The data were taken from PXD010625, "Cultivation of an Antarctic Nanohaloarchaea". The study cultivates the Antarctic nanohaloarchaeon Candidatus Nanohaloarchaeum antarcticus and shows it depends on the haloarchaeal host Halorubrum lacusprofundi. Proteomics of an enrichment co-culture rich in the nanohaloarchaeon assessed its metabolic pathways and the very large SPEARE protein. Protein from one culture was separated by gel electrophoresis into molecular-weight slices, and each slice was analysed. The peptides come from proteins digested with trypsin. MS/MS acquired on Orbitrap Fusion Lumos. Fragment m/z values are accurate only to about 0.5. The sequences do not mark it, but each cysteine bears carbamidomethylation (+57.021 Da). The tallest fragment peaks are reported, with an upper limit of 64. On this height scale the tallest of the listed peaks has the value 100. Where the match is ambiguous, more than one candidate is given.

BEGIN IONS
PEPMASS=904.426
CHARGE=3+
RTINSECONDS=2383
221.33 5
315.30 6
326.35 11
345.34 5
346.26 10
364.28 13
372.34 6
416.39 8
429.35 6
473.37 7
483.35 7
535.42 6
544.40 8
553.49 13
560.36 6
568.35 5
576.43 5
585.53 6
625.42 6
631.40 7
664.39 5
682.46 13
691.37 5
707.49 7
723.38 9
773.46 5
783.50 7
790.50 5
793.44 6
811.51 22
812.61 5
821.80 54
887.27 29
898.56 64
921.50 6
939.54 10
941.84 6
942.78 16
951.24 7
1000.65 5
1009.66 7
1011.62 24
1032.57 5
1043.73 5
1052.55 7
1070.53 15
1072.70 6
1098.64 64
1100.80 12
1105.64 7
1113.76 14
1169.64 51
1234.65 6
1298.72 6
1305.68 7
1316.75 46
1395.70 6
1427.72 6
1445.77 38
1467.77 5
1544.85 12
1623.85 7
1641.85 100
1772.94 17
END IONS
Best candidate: FTDFGGWQMPVEFASISEEHAAVR (0.99)
Formula: C123H175N31O37S
Calculated monoisotopic mass: 2710.2486 Da
Share of listed intensity explained: 76%
Backbone bonds with an ion: 17 of 23
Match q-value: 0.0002
Fragment matches:
345.34,y3
416.39,y4
553.49,y5
682.46,y6
811.51,y7
898.56,y8
1011.62,y9
1098.64,y10
1169.64,y11
585.53,y11++
1316.75,y12
1445.77,y13
723.38,y13++
1544.85,y14
1641.85,y15
821.80,y15++
1772.94,y16
887.27,y16++
1072.70,y19++
364.28,b3
568.35,b5
625.42,b6
939.54,b8
1070.53,b9
1395.70,b12
535.42,y5-H2O
664.39,y6-H2O
1298.72,y12-H2O
1623.85,y15-H2O
346.26,b3-H2O
921.50,b8-H2O
1052.55,b9-H2O
221.33,a2